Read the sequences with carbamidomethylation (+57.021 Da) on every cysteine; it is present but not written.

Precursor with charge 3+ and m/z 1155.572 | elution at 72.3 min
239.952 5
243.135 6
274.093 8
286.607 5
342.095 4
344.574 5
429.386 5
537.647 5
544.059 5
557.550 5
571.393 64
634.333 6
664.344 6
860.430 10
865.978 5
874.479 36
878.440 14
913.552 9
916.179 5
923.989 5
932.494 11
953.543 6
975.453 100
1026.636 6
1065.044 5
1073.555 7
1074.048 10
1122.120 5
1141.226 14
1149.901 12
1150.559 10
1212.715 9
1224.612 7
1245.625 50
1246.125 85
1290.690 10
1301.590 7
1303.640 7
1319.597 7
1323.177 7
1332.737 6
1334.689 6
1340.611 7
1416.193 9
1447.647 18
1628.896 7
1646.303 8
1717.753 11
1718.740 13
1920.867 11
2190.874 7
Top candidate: SRLNYPEN[+0.9840]GWTPGEDSYREWIQVDLGLLR (confidence 90%)
Modified residues: deamidation on N8
Chemical formula: C155H230N42O49
Theoretical neutral mass: 3463.6797 Da
Cleavages seen: 10 of 28
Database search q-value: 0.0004
Taxon: Homo sapiens
Neutral mass: 3463.694 Da
Assignments:
239.952 5 none
243.135 6 none
274.093 8 none
286.607 5 none
342.095 4 none
344.574 5 none
429.386 5 none
537.647 5 none
544.059 5 none
557.550 5 none
571.393 64 y_5
634.333 6 b_5
664.344 6 none
860.430 10 b_7
865.978 5 y_14-NH3 2+
874.479 36 y_14 2+
878.440 14 none
913.552 9 y_8
916.179 5 none
923.989 5 none
932.494 11 none
953.543 6 none
975.453 100 b_8
1026.636 6 y_9
1065.044 5 y_18-NH3 2+
1073.555 7 y_18 2+
1074.048 10 y_18 2+ isotope
1122.120 5 none
1141.226 14 none
1149.901 12 precursor-NH3 3+
1150.559 10 none
1212.715 9 y_10
1224.612 7 none
1245.625 50 y_21 2+
1246.125 85 y_21 2+ isotope
1290.690 10 none
1301.590 7 b_11-H2O
1303.640 7 none
1319.597 7 b_11
1323.177 7 none
1332.737 6 none
1334.689 6 none
1340.611 7 b_22 2+
1416.193 9 y_24 2+
1447.647 18 b_24 2+
1628.896 7 none
1646.303 8 none
1717.753 11 b_15
1718.740 13 none
1920.867 11 none
2190.874 7 none

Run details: The sample is from Homo sapiens. The sample: strain: MDA-MB-231; material: conditioned medium (secretome); health: breast cancer; time: 48 h conditioning. The proteins were cleaved with trypsin. Which instrument? Q Exactive HF.